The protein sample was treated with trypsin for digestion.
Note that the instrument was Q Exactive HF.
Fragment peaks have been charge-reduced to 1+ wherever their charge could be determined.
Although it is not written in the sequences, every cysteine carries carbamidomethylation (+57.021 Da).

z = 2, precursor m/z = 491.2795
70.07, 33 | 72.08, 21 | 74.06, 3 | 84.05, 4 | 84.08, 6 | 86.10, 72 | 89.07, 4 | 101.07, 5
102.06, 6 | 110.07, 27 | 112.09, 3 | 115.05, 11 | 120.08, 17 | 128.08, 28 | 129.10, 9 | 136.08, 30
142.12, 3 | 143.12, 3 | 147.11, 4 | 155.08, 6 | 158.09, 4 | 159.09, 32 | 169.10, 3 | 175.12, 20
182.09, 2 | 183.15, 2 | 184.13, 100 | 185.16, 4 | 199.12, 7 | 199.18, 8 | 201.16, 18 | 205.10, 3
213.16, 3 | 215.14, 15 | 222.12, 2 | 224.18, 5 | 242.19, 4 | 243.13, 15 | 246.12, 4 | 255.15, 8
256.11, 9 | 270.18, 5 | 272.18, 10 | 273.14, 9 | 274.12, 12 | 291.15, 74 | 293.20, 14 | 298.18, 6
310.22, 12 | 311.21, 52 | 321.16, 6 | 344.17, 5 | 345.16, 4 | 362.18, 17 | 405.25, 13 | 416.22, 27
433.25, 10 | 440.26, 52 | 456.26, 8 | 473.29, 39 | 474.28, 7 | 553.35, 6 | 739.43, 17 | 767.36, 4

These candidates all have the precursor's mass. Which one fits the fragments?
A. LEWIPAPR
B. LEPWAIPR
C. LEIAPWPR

A
Matched ions (b and y): 6 for A, 4 for B and 4 for C.

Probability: 98%
Peaks accounted for:
y_1 175.12
y_2 272.18
y_4 440.26
y_5 553.35
y_6 739.43
b_2 243.13
y_1-NH3 158.09
y_2-NH3 255.15
a_2 215.14
imm. P 70.07
imm. E-H2O 84.05
imm. L/I 86.10
imm. E 102.06
imm. R-NH3 112.09
imm. W 159.09